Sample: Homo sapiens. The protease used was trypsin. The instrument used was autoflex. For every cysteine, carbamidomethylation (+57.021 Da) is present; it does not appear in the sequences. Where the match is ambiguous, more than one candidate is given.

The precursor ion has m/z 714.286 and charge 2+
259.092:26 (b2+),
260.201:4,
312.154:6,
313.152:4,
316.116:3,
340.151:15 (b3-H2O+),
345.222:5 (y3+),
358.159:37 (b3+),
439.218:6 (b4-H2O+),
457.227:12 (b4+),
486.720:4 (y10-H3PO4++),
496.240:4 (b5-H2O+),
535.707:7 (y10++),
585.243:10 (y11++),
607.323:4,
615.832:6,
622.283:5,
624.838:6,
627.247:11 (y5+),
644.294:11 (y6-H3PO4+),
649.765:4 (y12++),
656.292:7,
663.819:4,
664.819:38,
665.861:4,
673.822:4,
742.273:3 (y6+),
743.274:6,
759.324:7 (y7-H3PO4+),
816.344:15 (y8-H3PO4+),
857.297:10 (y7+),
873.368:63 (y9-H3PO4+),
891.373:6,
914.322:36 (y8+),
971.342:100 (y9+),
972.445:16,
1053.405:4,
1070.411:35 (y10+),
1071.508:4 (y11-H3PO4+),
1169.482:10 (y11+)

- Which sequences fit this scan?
  EEVVGGDDS[+79.9663]DGLR - very strong

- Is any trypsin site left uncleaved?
  No missed sites.

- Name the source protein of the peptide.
  Transcriptional repressor protein YY1 (YY1, P25490), residues 110 to 122.